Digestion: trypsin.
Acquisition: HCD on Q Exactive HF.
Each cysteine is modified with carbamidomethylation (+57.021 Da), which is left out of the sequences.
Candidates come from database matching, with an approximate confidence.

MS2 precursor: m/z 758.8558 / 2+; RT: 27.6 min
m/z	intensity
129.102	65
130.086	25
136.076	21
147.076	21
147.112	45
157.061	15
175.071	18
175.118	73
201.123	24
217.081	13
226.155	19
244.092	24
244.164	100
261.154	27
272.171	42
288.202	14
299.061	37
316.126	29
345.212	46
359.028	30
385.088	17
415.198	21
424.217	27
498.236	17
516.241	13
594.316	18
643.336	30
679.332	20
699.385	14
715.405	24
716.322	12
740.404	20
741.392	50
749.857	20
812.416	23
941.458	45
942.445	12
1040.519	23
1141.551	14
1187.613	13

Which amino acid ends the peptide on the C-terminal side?
Lysine (K).

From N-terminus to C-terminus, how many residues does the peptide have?
Length: 14 residues.

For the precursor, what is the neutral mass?
Take the m/z, subtract 1.00728, multiply what remains by 2, and you get 1515.697 Da.

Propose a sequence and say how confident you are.
#1 SSSNTVESTSLYNK	high, 99%

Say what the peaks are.
129.102 y1-H2O | 130.086 y1-NH3 | 136.076 imm(Y) | 147.076 a2 | 147.112 y1 | 157.061 b2-H2O | 175.071 b2 | 244.092 b3-H2O | 261.154 y2 | 424.217 y3 | 749.857 precursor-H2O++ | 812.416 y7 | 941.458 y8 | 1040.519 y9 | 1141.551 y10